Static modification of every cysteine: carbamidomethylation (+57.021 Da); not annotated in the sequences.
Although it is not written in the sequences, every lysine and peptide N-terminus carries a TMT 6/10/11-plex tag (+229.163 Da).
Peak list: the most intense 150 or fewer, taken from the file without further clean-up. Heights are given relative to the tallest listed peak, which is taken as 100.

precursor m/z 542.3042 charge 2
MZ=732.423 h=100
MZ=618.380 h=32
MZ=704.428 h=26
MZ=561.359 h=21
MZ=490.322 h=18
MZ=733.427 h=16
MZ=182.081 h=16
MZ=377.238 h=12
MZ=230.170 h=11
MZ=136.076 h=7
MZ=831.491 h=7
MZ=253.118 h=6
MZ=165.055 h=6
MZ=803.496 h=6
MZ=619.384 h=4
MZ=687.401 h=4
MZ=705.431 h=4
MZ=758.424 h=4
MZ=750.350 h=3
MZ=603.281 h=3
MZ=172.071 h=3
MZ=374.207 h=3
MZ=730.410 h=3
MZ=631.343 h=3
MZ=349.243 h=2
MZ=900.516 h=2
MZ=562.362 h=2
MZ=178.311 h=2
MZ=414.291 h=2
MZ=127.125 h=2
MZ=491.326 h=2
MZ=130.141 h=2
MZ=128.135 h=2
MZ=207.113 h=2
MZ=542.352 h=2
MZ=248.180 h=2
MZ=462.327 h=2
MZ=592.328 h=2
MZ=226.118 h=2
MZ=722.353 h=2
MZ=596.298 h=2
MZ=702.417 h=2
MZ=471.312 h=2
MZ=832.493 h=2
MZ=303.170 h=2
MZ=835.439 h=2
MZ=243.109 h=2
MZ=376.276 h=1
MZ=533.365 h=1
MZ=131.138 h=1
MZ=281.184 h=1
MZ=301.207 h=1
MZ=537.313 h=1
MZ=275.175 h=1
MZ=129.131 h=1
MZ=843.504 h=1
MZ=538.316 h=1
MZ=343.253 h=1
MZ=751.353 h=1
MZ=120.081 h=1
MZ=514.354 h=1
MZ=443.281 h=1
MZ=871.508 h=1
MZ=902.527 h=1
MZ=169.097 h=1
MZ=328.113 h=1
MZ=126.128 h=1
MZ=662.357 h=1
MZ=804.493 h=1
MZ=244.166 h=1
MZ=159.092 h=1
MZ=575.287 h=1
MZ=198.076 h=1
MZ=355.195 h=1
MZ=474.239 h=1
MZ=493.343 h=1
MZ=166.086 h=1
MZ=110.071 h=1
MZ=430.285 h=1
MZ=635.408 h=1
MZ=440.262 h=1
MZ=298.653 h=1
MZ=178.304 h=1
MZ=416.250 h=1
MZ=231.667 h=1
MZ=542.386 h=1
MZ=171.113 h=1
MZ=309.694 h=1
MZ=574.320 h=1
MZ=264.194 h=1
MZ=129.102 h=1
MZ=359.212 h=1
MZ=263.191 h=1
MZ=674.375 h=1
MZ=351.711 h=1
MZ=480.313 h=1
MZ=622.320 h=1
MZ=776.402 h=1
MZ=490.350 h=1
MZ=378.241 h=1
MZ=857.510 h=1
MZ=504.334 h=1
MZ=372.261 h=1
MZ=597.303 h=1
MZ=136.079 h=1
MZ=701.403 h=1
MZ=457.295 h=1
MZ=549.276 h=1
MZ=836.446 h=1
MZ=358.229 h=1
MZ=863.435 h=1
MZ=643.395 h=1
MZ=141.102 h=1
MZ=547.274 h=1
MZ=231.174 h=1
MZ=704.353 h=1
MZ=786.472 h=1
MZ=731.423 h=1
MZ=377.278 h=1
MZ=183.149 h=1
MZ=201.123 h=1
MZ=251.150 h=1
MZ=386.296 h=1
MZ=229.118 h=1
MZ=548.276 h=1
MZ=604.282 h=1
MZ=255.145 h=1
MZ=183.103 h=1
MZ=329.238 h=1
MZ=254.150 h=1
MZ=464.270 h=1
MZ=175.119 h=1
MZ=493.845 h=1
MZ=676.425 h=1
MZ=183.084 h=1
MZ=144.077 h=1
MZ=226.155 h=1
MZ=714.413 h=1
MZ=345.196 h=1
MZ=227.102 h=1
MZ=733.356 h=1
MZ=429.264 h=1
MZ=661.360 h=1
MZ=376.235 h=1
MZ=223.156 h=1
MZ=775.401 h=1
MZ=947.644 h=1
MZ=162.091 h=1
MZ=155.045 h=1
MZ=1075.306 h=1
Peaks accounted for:
182.081  y1
253.118  y2
377.238  b1
490.322  b2
561.359  b3
618.380  b4
732.423  b5
831.491  b6
902.527  b7
714.413  b5-H2O
349.243  a1
462.327  a2
533.365  a3
704.428  a5
803.496  a6
144.077  internal GN-CO
171.113  internal VA
172.071  internal GN
243.109  internal AGN
120.081  immonium F
136.076  immonium Y
230.170  intact tag
126.128  reporter ion
127.125  reporter ion
128.135  reporter ion
129.131  reporter ion
130.141  reporter ion
131.138  reporter ion
183.084  y1 13C
231.174  intact tag 13C
378.241  b1 13C
491.326  b2 13C
562.362  b3 13C
619.384  b4 13C
705.431  a5 13C
733.427  b5 13C
804.493  a6 13C
832.493  b6 13C
Peptide candidates: {"FLAGNVAY": 0.99}
Modified residues: only the fixed ones; Precursor error: -2.3 ppm; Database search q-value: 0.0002; From protein: Sulfotransferase 1B1 (Sult1b1, Q9QWG7); Protein positions: 163-170; Organism: Mus musculus; Peptide ends: one end was not made by the enzyme

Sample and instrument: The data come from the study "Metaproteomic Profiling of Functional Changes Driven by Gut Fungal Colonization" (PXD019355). In terms of species, the sample is from Mus musculus. Sample conditions: material: jejunal tissue. The peptides come from proteins digested with trypsin. MS instrument: Orbitrap Fusion Lumos | fragmentation: HCD.